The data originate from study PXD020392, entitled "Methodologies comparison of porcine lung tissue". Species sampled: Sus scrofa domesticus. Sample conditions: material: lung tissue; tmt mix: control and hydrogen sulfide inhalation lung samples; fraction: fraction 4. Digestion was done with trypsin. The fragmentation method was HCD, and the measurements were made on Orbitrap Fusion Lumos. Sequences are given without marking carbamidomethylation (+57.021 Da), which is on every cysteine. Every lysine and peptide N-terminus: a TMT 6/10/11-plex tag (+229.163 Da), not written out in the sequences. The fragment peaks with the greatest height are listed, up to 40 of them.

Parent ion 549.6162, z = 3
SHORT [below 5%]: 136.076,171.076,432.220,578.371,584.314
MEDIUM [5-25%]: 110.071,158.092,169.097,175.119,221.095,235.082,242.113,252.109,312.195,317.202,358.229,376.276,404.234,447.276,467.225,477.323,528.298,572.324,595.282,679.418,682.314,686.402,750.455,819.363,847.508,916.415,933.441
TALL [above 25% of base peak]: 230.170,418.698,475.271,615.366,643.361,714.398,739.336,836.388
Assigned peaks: 175.119: y1+, 432.220: y3+, 595.282: y4+, 682.314: y5+, 739.336: y6+, 836.388: y7+, 418.698: y7++, 933.441: y8+, 467.225: y8++, 317.202: b1+, 404.234: b2+, 475.271: b3+, 572.324: b4+, 643.361: b5+, 714.398: b6+, 158.092: y1-NH3+, 819.363: y7-NH3+, 916.415: y8-NH3+, 447.276: a3+, 615.366: a5+, 686.402: a6+, 169.097: internal-AP, 242.113: internal-PGS, 136.076: Y immonium, 230.170: tag ion
ID: SSAPAAPPGSYQER
Confidence: confident
Modifications: only the fixed ones
Elemental formula: C68[13C]4H112N19[15N]O24
Monoisotopic mass: 1645.8263 Da
Backbone bonds with an ion: 12 of 13
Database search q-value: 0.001
Peptide ends: one end was not made by the enzyme
Order not shown by the fragments: Q12-E13